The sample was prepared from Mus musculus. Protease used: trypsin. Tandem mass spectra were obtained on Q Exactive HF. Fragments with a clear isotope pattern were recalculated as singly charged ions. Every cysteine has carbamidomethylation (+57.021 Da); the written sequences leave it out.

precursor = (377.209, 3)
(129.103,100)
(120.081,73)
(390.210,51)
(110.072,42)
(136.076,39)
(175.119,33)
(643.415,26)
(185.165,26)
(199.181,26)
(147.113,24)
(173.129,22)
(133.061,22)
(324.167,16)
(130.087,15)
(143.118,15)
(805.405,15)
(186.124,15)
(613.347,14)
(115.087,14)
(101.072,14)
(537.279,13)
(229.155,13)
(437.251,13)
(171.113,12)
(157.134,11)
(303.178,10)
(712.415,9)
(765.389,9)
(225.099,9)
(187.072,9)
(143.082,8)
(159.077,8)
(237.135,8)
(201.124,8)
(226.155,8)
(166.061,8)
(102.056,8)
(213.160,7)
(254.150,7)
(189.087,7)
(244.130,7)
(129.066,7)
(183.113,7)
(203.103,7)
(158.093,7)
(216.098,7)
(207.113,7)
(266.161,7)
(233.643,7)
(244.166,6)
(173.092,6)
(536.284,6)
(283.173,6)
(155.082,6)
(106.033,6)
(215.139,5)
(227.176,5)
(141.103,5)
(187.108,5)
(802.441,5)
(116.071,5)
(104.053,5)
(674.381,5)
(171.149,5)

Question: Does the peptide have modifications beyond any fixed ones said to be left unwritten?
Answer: None to report.

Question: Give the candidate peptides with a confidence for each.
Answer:
1) VHKDLFSQR [99%]

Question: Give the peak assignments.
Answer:
  120.081 Imm-F
  390.210 y(3)
  110.072 Imm-H
  175.119 y(1)
  101.072 Imm-Q
  537.279 y(4)
  303.178 y(2)
  765.389 y(6)
  237.135 b(2)
  158.093 y(1)-17

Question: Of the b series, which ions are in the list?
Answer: b2.

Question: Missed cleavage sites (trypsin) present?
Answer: n = 1; after K3.

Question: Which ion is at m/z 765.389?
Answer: m/z 765.389 is identified as y(6), representing the last 6 residues (DLFSQR), charge 1+.

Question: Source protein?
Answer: MKI67 FHA domain-interacting nucleolar phosphoprotein (Nifk, Q91VE6), residues 128 to 136.